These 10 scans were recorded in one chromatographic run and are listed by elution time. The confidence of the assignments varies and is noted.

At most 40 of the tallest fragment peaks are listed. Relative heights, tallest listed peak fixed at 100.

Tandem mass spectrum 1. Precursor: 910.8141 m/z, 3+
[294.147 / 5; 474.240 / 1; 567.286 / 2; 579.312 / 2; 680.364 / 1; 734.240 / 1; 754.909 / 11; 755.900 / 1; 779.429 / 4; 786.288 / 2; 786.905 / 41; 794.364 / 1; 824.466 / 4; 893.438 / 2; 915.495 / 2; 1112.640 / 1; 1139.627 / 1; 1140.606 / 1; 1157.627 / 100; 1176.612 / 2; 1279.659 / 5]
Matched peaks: none
Candidate sequences: unassigned

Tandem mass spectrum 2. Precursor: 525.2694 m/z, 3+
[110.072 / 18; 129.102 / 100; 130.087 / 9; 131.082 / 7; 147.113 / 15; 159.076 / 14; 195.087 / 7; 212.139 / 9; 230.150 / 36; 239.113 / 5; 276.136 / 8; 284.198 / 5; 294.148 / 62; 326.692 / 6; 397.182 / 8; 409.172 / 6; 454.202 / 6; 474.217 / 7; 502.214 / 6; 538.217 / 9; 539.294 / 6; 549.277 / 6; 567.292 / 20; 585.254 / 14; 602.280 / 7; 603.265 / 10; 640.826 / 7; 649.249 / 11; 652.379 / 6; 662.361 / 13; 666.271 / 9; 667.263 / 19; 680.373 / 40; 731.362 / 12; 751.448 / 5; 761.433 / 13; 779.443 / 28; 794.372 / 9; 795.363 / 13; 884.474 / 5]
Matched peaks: 110.07 = immonium H, 129.10 = y1-H2O, 130.09 = y1-NH3, 131.08 = a2, 147.11 = y1, 159.08 = b2, 195.09 = int HG, 230.15 = y2-CH4SO, 239.11 = int TH, 276.14 = y2-H2O, 284.20 = int GLL, 294.15 = y2, 397.18 = b4, 409.17 = y3, 454.20 = b5, 474.22 = y4-CH4SO, 502.21 = int KQ[+0.9840]ED, 538.22 = y4, 539.29 = a6, 549.28 = b6-H2O, 567.29 = b6, 603.27 = y5-CH4SO, 640.83 = b12++, 649.25 = y5-H2O, 652.38 = a7, 662.36 = b7-H2O, 667.26 = y5, 680.37 = b7, 731.36 = y6-CH4SO, 751.45 = a8, 761.43 = b8-H2O, 779.44 = b8, 795.36 = y6
Candidate sequences:
1. TGTHGLLVKQ[+0.9840]EDM[+15.9949]K - high
Chemical formula: C66H112N18O24S
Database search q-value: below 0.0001
From protein: Alpha-2-macroglobulin (A2M, P01023)

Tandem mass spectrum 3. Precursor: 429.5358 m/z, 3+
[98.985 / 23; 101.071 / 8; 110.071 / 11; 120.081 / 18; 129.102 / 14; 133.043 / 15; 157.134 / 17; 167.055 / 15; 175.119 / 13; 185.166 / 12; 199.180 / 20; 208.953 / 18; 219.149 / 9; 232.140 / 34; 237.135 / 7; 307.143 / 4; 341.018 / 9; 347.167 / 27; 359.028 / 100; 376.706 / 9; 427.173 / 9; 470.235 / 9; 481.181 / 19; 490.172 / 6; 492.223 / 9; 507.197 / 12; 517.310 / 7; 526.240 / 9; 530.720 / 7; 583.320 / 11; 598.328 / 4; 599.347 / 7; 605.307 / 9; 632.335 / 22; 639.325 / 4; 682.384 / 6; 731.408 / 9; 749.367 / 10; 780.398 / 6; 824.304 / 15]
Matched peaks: 110.07 = immonium H, 133.04 = immonium C(cam), 175.12 = y1, 199.18 = a2, 232.14 = y2, 347.17 = y3, 481.18 = y8++, 490.17 = y4-NH3, 507.20 = y4, 530.72 = y9++, 780.40 = b7, 824.30 = y7
Candidate sequences:
1. LIVHN[-17.0265]GYC[+57.0215]DGR - moderate

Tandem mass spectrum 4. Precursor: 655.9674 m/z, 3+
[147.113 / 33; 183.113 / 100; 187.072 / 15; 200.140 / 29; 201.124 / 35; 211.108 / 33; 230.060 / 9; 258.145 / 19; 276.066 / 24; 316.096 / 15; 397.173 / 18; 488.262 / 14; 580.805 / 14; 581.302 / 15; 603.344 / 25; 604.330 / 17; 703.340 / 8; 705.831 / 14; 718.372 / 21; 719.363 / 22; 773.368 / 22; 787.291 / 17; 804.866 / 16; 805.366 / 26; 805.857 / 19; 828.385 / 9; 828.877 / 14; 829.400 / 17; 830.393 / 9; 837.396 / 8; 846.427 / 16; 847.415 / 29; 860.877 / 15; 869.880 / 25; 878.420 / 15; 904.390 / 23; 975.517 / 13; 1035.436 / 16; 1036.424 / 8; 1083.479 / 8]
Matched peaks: 147.11 = y1, 187.07 = int EG, 200.14 = a2, 211.11 = b2-NH3, 258.15 = y2-H2O, 397.17 = b4-NH3, 488.26 = y8++, 581.30 = y9++, 604.33 = y5, 703.34 = y11++, 719.36 = y6, 773.37 = y13-CH4SO++, 787.29 = b7-H2O, 805.37 = y13++, 829.40 = y7-H2O, 830.39 = y7-NH3, 847.42 = y7, 860.88 = y14-H2O++, 869.88 = y14++, 975.52 = y8
Candidate sequences:
1. QVEGM[+15.9949]EDWKQDSQLQ[+0.9840]K - low
2. QVEGM[+15.9949]EDWKQDSQ[+0.9840]LQK - low
3. QVEGM[+15.9949]EDWKQ[+0.9840]DSQLQK - very low
From protein: Zinc-alpha-2-glycoprotein (AZGP1, P25311)

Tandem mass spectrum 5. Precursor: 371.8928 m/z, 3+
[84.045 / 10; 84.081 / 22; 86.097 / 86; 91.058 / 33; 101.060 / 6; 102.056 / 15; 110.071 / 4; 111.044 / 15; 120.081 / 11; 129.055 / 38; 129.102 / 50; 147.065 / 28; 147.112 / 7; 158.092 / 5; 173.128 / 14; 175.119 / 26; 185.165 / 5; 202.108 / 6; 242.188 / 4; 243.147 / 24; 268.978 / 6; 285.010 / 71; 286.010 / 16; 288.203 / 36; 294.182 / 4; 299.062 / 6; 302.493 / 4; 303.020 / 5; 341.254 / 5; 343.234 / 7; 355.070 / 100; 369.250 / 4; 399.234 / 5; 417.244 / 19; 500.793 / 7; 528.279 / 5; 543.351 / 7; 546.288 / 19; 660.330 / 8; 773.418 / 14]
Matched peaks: 84.05 = immonium E-H2O, 84.08 = immonium K-NH3, 86.10 = immonium L/I, 102.06 = immonium E, 158.09 = y1-NH3, 175.12 = y1, 242.19 = b2, 288.20 = y2, 341.25 = b3, 399.23 = y3-H2O, 417.24 = y3, 500.79 = y8++, 528.28 = y4-H2O, 546.29 = y4, 660.33 = y5, 773.42 = y6
Candidate sequences:
1. IKVLNQ[+0.9840]ELR - high
Chemical formula: C49H88N14O15
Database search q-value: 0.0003
From protein: Apolipoprotein D (APOD, P05090)

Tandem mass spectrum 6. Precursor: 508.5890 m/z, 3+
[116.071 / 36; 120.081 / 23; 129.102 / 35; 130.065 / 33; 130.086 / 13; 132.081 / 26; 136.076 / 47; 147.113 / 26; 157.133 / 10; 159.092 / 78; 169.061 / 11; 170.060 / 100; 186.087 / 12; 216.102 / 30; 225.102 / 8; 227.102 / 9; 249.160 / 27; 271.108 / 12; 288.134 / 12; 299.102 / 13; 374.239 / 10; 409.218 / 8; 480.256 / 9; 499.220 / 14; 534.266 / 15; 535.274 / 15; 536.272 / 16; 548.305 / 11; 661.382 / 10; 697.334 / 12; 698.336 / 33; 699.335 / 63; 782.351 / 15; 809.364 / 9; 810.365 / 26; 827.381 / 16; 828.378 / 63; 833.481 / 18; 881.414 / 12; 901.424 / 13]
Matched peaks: 129.10 = y1-H2O, 130.09 = y1-NH3, 136.08 = immonium Y, 147.11 = y1, 169.06 = b2-NH3, 186.09 = b2, 534.27 = y4, 782.35 = y6, 881.41 = y7
Candidate sequences:
1. GQGTLSVVTM[+15.9949]YH[+15.9949]AK - low

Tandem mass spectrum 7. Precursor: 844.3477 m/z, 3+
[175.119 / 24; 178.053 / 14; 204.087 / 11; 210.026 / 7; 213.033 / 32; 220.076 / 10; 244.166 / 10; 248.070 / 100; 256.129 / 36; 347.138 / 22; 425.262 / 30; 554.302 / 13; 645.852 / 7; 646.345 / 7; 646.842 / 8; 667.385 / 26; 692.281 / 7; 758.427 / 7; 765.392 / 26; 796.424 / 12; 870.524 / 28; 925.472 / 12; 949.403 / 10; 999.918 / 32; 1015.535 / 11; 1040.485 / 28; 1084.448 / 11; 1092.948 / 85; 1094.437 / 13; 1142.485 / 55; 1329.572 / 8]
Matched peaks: 175.12 = y1, 220.08 = a2, 248.07 = b2, 347.14 = b3, 425.26 = y3, 554.30 = y4, 667.39 = y5, 796.42 = y6, 925.47 = y7, 949.40 = y15++, 999.92 = y16++, 1084.45 = y18-NH3++, 1092.95 = y18++, 1142.49 = y19++, 1329.57 = y10
Candidate sequences:
1. SC[+57.0215]VGETTESTQC[+57.0215]EDEELEHLR, carrying a sodium ion in place of a proton (+21.982 Da) at an undetermined site - high
From protein: Complement component C7 (C7, P10643)

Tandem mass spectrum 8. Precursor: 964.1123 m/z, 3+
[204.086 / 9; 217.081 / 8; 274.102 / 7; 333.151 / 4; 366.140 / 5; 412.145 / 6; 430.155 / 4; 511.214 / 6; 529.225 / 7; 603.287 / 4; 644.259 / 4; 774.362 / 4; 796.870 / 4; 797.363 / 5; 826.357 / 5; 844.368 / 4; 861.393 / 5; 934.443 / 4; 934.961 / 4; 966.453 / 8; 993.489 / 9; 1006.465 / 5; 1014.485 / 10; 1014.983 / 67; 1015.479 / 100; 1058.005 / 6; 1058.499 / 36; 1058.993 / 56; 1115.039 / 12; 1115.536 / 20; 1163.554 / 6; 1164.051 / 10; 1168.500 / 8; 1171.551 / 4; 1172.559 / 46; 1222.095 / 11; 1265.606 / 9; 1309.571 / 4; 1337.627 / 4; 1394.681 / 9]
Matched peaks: 217.08 = b2, 274.10 = b3, 430.16 = b5-H2O, 529.23 = b6-H2O, 603.29 = y10++, 644.26 = b7-H2O, 796.87 = y13++, 844.37 = b9-H2O, 861.39 = y14++, 966.45 = y16++, 993.49 = y8, 1006.47 = y17-NH3++, 1014.98 = y17++, 1015.48 = y17++ isotope, 1058.50 = y18++, 1058.99 = y18++ isotope, 1115.04 = y19++, 1115.54 = y19++ isotope, 1163.55 = y20-H2O++, 1164.05 = y20-NH3++, 1172.56 = y20++, 1222.10 = y21++, 1265.61 = y22++, 1337.63 = y24++
Candidate sequences:
1. SEGSSVN[+0.9840]LSPPLEQC[+57.0215]VPDRGQ[+0.9840]QYQGR - very low
2. SEGSSVN[+0.9840]LSPPLEQC[+57.0215]VPDRGQQYQ[+0.9840]GR - very low
3. SEGSSVN[+0.9840]LSPPLEQC[+57.0215]VPDRGQQ[+0.9840]YQGR - very low

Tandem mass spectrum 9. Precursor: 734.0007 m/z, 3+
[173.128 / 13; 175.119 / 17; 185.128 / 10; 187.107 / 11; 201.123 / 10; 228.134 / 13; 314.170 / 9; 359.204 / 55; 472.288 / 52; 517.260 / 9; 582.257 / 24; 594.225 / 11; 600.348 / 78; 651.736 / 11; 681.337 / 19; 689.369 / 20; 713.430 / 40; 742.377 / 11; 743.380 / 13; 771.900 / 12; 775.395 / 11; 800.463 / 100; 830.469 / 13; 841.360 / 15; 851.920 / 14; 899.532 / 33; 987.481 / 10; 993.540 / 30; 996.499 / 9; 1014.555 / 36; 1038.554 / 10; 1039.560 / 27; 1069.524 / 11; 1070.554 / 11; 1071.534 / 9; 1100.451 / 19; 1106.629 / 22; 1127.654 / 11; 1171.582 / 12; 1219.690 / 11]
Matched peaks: 173.13 = int SL-CO, 175.12 = y1, 187.11 = int VS, 201.12 = int SL, 228.13 = y4-NH3++, 359.20 = y3, 472.29 = y4, 600.35 = y5, 713.43 = y6, 800.46 = y7, 899.53 = y8, 1014.56 = y9
Candidate sequences:
1. DAPDHQELNLDVSLQLPSR plus an iron(III) ion in place of three protons (+52.911 Da), site not determined - high
From protein: Complement C3 (C3, P01024)

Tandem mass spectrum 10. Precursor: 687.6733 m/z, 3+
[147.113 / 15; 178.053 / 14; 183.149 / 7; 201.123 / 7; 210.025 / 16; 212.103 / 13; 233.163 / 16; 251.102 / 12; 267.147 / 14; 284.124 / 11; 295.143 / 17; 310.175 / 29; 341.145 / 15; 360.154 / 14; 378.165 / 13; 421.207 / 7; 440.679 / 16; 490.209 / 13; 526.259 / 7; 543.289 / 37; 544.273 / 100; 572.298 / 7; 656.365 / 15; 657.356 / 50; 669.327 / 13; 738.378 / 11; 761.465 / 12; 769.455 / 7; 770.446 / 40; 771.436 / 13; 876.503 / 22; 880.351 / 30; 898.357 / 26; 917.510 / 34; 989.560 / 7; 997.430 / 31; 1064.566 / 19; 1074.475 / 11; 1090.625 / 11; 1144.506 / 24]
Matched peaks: 147.11 = y1, 201.12 = int TV, 212.10 = int PN, 267.15 = int FF-CO, 295.14 = int FF, 341.15 = int PNQ[+0.9840], 440.68 = b8-H2O++, 490.21 = b9-H2O++, 544.27 = y5, 657.36 = y6, 770.45 = y7, 880.35 = b8-H2O, 898.36 = b8, 917.51 = y8, 997.43 = b9, 1064.57 = y9, 1144.51 = b10
Candidate sequences:
1. M[+15.9949]DYKGDATVFFILPNQ[+0.9840]GK - low
2. M[+15.9949]DYKGDATVFFILPN[+0.9840]QGK - low
From protein: Kallistatin (SERPINA4, P29622)

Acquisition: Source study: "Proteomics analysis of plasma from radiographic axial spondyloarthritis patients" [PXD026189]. Source species: Homo sapiens. Digest: trypsin. Which instrument? Q Exactive HF.